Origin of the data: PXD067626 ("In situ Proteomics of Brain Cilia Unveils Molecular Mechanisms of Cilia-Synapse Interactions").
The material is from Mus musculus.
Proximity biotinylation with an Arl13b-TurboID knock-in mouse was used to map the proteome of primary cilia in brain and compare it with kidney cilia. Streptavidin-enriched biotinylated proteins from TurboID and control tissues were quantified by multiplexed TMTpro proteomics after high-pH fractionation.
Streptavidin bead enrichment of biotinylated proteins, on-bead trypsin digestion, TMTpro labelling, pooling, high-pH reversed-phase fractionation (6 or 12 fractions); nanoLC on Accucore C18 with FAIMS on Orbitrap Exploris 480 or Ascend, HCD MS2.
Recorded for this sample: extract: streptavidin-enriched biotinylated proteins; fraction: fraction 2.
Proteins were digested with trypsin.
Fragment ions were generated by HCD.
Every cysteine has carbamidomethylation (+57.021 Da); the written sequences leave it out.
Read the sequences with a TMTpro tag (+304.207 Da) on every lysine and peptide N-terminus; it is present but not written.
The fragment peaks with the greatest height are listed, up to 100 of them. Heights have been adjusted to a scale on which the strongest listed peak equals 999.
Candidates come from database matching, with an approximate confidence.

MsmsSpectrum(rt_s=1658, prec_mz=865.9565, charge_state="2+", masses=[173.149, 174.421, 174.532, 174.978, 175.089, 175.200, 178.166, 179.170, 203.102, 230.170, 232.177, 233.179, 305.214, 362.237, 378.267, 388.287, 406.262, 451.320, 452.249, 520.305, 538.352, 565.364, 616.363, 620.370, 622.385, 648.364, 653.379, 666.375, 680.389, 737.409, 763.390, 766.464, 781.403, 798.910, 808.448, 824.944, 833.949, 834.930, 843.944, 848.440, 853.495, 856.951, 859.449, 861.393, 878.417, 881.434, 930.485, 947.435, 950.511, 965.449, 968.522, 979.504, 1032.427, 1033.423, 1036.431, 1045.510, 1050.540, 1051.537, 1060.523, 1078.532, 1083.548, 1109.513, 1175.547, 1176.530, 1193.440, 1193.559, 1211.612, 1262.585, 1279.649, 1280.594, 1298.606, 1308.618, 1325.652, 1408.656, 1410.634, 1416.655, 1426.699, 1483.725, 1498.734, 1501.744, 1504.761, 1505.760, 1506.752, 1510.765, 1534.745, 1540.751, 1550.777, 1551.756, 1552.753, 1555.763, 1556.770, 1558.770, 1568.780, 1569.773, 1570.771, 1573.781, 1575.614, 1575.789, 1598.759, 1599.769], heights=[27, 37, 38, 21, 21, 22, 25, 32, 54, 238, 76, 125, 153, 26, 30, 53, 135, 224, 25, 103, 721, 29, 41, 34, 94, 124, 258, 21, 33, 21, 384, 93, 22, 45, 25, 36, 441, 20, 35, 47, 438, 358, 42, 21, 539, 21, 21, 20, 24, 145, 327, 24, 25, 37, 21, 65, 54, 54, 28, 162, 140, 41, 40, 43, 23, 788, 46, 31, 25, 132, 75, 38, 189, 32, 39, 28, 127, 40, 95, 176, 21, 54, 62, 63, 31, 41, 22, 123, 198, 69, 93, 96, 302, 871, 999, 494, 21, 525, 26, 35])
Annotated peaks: 451.320 is y1; 538.352 is y2; 653.379 is y3; 766.464 is y4; 853.495 is y5; 968.522 is y6; 1083.548 is y7; 1211.612 is y8; 1325.652 is y9; 406.262 is b1; 520.305 is b2; 648.364 is b3; 763.390 is b4; 878.417 is b5; 965.449 is b6; 1078.532 is b7; 1193.559 is b8; 1280.594 is b9; 950.511 is y6-H2O; 1308.618 is y9-NH3; 861.393 is b5-NH3; 947.435 is b6-H2O; 1060.523 is b7-H2O; 1175.547 is b8-H2O; 1176.530 is b8-NH3; 1262.585 is b9-H2O; 378.267 is a1; 620.370 is a3; 1050.540 is a7; 856.951 is prec-H2O(2+); 305.214 is tag ion; 1051.537 is a7 13C
Candidate: TNQDDSLDSK, probability 99%
Mass error: +0.3 ppm
Intensity explained: 46%
Bond coverage: 9 of 9
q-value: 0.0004
Protein: Protein sel-1 homolog 1 (Sel1l, Q9Z2G6)
Stretches of unproven order: none